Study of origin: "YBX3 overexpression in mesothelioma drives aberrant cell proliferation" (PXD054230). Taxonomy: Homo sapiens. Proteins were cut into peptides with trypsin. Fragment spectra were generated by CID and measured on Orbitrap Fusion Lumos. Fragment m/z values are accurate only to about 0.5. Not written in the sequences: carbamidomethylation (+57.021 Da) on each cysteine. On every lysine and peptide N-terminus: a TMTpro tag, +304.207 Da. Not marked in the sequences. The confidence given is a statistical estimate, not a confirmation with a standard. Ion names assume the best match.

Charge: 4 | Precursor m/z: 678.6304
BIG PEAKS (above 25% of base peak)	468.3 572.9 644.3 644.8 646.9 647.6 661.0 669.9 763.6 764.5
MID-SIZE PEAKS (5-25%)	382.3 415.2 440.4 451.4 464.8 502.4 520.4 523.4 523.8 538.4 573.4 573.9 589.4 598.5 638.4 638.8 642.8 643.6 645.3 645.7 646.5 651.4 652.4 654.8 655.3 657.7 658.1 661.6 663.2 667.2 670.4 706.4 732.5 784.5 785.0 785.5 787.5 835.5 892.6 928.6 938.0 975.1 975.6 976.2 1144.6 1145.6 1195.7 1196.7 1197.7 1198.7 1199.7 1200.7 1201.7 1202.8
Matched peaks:
451.4  y1
538.4  y2
763.6  y4
382.3  y4²⁺
1195.7  y5
598.5  y5²⁺
784.5  y9²⁺
892.6  y11²⁺
661.0  y13³⁺
732.5  b4
928.6  b6
1144.6  b8
572.9  b8²⁺
975.1  b13²⁺
502.4  b2-H2O
706.4  b11-H2O²⁺
764.5  y4+i
1145.6  b8+i
Proposed peptide: SQPDPVDTPTSSKPQSK
Conf.: 0.99
Modified residues: only the fixed ones
Chemical formula: C99[13C]21H198N24[15N]6O39
Monoisotopic mass: 2710.4959 Da
Precursor error: -1.3 ppm
Backbone bonds with an ion: 7 of 16
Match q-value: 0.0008
From protein: Proliferation marker protein Ki-67 (MKI67, P46013)
Protein positions: 1496-1512